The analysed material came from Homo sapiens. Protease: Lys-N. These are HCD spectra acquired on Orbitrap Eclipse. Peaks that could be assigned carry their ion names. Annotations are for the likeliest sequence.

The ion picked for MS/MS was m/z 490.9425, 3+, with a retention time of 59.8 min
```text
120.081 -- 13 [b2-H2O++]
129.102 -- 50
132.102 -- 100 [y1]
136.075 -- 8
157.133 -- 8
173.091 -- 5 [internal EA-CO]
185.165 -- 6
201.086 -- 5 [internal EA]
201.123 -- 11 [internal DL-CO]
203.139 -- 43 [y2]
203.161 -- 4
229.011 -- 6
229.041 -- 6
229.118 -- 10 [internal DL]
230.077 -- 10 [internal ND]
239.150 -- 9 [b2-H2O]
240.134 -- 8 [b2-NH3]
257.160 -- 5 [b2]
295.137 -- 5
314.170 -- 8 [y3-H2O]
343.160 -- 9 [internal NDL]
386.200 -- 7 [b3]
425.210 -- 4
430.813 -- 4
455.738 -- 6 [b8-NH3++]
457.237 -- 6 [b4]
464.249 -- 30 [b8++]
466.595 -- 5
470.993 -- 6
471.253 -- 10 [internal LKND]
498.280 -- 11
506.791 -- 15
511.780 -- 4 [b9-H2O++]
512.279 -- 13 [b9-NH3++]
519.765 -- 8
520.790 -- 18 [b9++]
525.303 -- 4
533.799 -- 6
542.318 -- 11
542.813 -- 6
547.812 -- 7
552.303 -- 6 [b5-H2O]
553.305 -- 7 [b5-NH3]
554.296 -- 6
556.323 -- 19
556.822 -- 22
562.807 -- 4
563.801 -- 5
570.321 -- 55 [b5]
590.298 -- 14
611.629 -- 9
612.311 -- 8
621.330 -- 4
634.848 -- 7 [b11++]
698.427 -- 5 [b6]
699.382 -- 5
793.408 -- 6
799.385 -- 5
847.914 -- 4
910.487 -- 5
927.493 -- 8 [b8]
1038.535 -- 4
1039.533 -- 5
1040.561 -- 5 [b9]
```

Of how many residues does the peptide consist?
Peptide length = 13 residues.

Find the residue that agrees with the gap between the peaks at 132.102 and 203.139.
The interval measures 71.037 and matches alanine (A), residue mass 71.037.

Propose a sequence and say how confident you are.
* KQEALKNDLVEAL [very high, 99%]